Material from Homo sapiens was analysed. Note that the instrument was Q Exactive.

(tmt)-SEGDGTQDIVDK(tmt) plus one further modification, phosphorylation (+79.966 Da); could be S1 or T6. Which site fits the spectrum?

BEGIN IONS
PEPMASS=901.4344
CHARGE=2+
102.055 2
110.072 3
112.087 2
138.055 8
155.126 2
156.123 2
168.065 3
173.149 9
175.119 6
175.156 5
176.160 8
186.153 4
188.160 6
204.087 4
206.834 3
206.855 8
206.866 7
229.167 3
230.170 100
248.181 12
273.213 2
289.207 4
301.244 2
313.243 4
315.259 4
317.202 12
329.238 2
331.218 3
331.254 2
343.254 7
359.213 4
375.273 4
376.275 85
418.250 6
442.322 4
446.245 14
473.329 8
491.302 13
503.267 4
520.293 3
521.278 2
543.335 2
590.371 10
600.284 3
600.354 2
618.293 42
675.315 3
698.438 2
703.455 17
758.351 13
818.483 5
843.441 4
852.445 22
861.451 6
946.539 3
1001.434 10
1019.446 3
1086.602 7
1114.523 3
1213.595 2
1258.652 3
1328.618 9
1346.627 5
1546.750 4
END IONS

(tmt)-SEGDGT(ph)QDIVDK(tmt), with T6 as the site. T6 fits b1 at 317.202, b2 at 446.245 and b4 at 618.293; the alternative, S1, fails to.

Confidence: confident, 99%
Matched peaks: y1 +K(tmt) 376.275, y2 +D 491.302, y3 +V 590.371, y4 +I 703.455, y5 +D 818.483, y6 +Q 946.539, b1 +(tmt)-S 317.202, b2 +E 446.245, b3 +G 503.267, b4 +D 618.293, b5 +G 675.315, y8-98 1086.602, y10-98 1258.652, b4-18 600.284, b6-98 758.351, b8-98 1001.434, b9-98 1114.523, b10-98 1213.595, b11-98 1328.618, a1 289.207, a2 418.250, prec-98^2 852.445, imm(E) 102.055, cleaved tag 230.170